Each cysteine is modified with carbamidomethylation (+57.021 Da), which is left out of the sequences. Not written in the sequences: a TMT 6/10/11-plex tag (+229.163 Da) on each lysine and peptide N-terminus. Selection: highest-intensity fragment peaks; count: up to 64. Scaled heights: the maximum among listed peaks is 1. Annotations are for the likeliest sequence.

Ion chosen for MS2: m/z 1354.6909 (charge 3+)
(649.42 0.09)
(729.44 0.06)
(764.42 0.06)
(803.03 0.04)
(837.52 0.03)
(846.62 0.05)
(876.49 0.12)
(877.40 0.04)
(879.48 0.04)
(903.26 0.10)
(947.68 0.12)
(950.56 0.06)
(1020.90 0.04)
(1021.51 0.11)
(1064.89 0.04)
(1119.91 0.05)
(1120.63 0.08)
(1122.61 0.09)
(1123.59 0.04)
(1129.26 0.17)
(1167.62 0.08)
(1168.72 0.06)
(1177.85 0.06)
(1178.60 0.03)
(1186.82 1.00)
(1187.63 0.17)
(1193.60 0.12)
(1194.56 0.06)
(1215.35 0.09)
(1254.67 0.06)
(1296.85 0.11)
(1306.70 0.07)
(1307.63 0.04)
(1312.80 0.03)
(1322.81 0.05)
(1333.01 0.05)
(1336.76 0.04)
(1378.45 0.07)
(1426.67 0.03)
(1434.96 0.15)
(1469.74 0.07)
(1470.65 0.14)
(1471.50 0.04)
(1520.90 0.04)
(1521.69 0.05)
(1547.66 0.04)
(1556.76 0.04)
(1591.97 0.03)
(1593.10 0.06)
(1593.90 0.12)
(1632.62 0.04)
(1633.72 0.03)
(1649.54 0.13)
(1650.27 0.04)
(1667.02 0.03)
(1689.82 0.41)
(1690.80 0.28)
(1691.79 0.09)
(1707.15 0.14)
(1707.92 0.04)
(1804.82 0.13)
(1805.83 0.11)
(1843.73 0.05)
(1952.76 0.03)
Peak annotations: {"649.42": "y4", "764.42": "y5", "879.48": "y6", "950.56": "y7", "1021.51": "y8", "1122.61": "y9", "1193.60": "y10", "1306.70": "y11", "1469.74": "y12", "1689.82": "y14", "1804.82": "y15", "1667.02": "y30++", "729.44": "b5", "876.49": "b6", "1167.62": "b9", "1254.67": "b10", "1521.69": "b13", "947.68": "b17++", "1129.26": "b20++", "1186.82": "b21++", "1215.35": "b22++", "1296.85": "b23++", "1434.96": "b25++", "1470.65": "b26++", "1520.90": "b27++", "1591.97": "b29++", "1649.54": "b30++", "1707.15": "b31++", "903.26": "y15++ or b16-H2O++", "877.40": "b6 13C", "1123.59": "y9 13C", "1168.72": "b9 13C", "1194.56": "y10 13C", "1307.63": "y11 13C", "1690.80": "y14 13C", "1805.83": "y15 13C"}
Potential peptides:
#1 TNVANFPGHSGPITSIAFSEN(+0.98)GYYLATAADDSSVK via the M+1 peak, 0.85
Molecular formula: C175[13C]8H276N42[15N]2O60
Protein: Pre-mRNA-processing factor 19 (PRPF19, Q9UMS4)
Protein positions: 383-417
Protein's organism: Homo sapiens
Neutral mass: 4061.051 Da (M+1 peak)

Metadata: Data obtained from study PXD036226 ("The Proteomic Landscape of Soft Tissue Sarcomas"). The sample was prepared from Homo sapiens. Experimental condition: material: formalin-fixed paraffin-embedded tumour tissue; clinical group: soft tissue sarcoma; mixed: 10 sarcoma patient samples plus pooled reference; fraction: high-pH fraction 05. Enzyme used for proteolysis: trypsin. Run on Orbitrap Fusion Lumos, fragmented with CID. MS2 resolution: low (0.5 m/z tolerance).